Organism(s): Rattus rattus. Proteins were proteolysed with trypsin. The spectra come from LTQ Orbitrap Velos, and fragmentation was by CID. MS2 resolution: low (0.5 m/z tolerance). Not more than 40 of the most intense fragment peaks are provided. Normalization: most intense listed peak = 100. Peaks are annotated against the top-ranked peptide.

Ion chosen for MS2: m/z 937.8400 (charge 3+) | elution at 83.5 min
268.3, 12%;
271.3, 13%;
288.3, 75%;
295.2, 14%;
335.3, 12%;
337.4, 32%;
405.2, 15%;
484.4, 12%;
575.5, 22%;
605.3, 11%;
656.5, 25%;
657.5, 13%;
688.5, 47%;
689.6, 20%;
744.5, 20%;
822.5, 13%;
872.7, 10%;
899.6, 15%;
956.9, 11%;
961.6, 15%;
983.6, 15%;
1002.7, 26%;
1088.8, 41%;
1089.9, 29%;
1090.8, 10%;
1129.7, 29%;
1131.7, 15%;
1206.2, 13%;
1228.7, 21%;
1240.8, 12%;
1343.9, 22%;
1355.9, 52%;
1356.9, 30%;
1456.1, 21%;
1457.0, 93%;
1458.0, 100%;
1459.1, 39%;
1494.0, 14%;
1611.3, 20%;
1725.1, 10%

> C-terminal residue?
Arginine, R.

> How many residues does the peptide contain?
Peptide length = 23 residues.

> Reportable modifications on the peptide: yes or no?
Yes, modified as follows: an iTRAQ 8-plex tag on the N-terminus.

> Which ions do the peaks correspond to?
288.3 -> y2, 744.5 -> y6, 872.7 -> y7, 1088.8 -> y9, 1355.9 -> y12, 956.9 -> y17^2, 575.5 -> b3, 688.5 -> b4, 899.6 -> b6, 1129.7 -> b8, 1228.7 -> b9, 1343.9 -> b10, 1457.0 -> b11, 271.3 -> y2-17, 961.6 -> b16-18^2, 983.6 -> b7-17 or y8-18, 689.6 -> b4 M+1, 1089.9 -> y9 M+1, 1356.9 -> y12 M+1, 1458.0 -> b11 M+1

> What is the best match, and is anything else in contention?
{"(itraq8)-GVNLPNTEVDLPGLSEQDLLDLR": "99%"}